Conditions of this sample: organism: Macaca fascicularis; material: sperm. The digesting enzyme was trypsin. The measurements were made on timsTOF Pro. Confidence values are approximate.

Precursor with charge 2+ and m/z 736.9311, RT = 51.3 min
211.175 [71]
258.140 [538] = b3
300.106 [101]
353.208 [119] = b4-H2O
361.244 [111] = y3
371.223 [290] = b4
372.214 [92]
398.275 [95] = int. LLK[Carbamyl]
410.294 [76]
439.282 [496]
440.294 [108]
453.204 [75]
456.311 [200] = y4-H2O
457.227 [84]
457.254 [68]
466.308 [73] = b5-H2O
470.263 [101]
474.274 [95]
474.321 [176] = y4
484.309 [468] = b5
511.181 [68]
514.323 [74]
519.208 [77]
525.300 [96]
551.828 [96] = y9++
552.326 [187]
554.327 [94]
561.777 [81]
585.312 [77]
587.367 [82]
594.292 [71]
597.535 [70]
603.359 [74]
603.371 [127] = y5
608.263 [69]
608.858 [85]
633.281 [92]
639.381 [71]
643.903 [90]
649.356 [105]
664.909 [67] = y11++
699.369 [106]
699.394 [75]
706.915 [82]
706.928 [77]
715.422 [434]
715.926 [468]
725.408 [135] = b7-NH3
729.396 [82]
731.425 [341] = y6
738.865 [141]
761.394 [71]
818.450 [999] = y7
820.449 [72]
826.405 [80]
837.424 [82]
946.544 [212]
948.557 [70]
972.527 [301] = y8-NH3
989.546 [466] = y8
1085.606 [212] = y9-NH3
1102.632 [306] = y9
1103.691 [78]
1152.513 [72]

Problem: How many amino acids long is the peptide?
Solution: 13 amino acid residues.

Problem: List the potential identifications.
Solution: SGLLLK[Carbamyl]SQELLTK
Conf.: very likely

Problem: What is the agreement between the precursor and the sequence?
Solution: Calculated m/z 736.9378 implies an error of -9.1 ppm.